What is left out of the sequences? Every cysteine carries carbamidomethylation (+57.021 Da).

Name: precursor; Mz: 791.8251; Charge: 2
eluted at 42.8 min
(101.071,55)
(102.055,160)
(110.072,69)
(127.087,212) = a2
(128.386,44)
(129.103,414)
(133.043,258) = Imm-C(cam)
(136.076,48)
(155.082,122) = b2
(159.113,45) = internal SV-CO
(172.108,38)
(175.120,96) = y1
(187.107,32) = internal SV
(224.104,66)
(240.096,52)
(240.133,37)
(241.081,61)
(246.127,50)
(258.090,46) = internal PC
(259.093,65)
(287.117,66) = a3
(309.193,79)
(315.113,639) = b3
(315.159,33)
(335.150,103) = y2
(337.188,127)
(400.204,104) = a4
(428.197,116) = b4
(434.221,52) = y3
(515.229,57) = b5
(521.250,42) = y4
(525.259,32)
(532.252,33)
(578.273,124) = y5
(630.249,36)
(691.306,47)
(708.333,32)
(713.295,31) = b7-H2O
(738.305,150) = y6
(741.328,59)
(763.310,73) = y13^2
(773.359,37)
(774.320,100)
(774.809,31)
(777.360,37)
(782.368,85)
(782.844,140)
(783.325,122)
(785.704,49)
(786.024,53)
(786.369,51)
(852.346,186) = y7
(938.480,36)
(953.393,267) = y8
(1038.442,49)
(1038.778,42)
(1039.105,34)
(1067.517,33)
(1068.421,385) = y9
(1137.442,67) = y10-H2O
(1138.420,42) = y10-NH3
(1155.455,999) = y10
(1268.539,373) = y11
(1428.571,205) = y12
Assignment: GPCLSDTNCGSVCR
Probability correct: 99%
Formula: C59H99N21O24S3 | Theoretical neutral mass: 1581.6334 Da | Matched intensity: 66% | Bond coverage: 13 of 13 | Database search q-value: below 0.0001

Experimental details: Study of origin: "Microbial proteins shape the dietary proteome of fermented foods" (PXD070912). Recorded for this sample: material: tempeh; extract: SDS lysate, S-Trap tryptic peptides. Protein cleavage by trypsin. The instrument was Orbitrap Exploris 480, and the fragmentation method was HCD.